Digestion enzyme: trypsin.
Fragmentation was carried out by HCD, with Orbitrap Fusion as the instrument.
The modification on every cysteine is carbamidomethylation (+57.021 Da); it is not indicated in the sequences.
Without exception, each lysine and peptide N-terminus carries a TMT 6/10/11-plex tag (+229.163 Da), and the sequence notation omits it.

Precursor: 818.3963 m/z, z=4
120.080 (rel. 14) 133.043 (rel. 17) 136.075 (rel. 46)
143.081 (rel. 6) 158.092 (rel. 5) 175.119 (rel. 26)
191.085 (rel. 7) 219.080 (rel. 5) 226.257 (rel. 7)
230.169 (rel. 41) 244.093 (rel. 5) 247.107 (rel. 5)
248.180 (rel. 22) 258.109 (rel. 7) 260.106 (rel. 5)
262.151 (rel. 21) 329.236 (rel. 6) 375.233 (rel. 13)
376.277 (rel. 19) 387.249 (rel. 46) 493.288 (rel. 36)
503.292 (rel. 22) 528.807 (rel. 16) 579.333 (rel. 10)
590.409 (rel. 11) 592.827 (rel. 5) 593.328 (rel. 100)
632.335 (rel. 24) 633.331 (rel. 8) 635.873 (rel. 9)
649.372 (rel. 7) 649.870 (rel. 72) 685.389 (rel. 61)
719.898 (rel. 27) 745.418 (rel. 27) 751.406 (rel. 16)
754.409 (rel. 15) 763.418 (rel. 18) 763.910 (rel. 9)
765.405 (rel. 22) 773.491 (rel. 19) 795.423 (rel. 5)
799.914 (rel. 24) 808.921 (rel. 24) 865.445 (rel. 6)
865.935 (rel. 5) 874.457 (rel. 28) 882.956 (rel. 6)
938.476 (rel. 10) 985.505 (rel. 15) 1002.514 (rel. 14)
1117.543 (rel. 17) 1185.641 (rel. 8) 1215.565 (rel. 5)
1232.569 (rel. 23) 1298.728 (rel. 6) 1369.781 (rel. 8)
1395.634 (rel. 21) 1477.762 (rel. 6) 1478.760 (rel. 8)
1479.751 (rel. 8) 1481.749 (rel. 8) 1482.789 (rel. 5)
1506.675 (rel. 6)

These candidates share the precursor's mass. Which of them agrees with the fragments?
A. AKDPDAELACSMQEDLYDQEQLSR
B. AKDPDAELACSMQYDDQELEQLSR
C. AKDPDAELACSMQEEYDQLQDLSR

(B)
Ion matches (b and y): 20 for A, 24 for B and 18 for C.

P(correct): 0.99
Labelled peaks: b7++ 593.33, b8++ 649.87, b9++ 685.39, b3++ 387.25, Y immonium 136.08, intact tag 230.17, b5++ 493.29, y7 874.46, y6 745.42, y1 175.12, b11++ 808.92, y5 632.34, b11-H2O++ 799.91, y10 1232.57, y4 503.29, b10++ 765.41, y11 1395.63, y2 262.15, b3 773.49, C(cam) immonium 133.04, y9 1117.54, b6++ 528.81, y8 1002.51, y3 375.23, b13++ 938.48, b7 1185.64, b9 1369.78, internal SM-CO 191.09, internal QE 258.11, y12-NH3 1506.68, b8 1298.73, internal DQ 244.09, y1-NH3 158.09, internal MQ 260.11, internal SM 219.08